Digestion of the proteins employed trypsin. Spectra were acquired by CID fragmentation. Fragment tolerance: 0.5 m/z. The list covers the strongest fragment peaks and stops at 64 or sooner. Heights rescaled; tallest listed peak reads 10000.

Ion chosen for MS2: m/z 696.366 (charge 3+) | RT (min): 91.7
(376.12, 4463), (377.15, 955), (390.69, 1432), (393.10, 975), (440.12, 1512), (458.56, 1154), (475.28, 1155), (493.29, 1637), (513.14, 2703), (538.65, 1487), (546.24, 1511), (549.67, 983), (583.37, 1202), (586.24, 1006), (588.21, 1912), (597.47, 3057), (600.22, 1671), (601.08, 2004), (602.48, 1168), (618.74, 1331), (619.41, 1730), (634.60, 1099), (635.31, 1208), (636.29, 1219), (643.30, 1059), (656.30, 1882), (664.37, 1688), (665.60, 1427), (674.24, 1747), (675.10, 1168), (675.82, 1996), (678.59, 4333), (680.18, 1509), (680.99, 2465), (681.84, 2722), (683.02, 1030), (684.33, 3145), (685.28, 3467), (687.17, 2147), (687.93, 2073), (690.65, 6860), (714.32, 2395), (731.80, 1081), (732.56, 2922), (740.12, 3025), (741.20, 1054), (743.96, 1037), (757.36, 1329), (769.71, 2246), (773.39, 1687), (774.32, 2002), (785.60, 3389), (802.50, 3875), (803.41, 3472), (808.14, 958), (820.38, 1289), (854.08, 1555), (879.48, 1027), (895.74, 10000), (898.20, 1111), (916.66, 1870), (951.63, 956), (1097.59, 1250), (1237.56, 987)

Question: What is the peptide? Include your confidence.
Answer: {"[TMT6plex]-PGGC[Carbamidomethyl]SDIC[Carbamidomethyl]LLANSHK[TMT6plex]": "high, 99%"}

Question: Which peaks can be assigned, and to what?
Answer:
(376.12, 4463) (y_1), (377.15, 955) (y_1+i), (390.69, 1432) (?), (393.10, 975) (?), (440.12, 1512) (?), (458.56, 1154) (b_7^2), (475.28, 1155) (?), (493.29, 1637) (?), (513.14, 2703) (y_2), (538.65, 1487) (b_8^2), (546.24, 1511) (?), (549.67, 983) (?), (583.37, 1202) (?), (586.24, 1006) (y_8^2 or b_9-18^2), (588.21, 1912) (?), (597.47, 3057) (?), (600.22, 1671) (y_3), (601.08, 2004) (b_4), (602.48, 1168) (?), (618.74, 1331) (?), (619.41, 1730) (?), (634.60, 1099) (?), (635.31, 1208) (?), (636.29, 1219) (?), (643.30, 1059) (?), (656.30, 1882) (?), (664.37, 1688) (?), (665.60, 1427) (?), (674.24, 1747) (?), (675.10, 1168) (?), (675.82, 1996) (?), (678.59, 4333) (?), (680.18, 1509) (?), (680.99, 2465) (?), (681.84, 2722) (?), (683.02, 1030) (?), (684.33, 3145) (?), (685.28, 3467) (?), (687.17, 2147) (b_11^2), (687.93, 2073) (?), (690.65, 6860) (p-18^3), (714.32, 2395) (y_4), (731.80, 1081) (?), (732.56, 2922) (?), (740.12, 3025) (?), (741.20, 1054) (?), (743.96, 1037) (y_11^2), (757.36, 1329) (?), (769.71, 2246) (?), (773.39, 1687) (?), (774.32, 2002) (?), (785.60, 3389) (y_5), (802.50, 3875) (?), (803.41, 3472) (?), (808.14, 958) (?), (820.38, 1289) (?), (854.08, 1555) (?), (879.48, 1027) (?), (895.74, 10000) (?), (898.20, 1111) (?), (916.66, 1870) (?), (951.63, 956) (?), (1097.59, 1250) (?), (1237.56, 987) (?)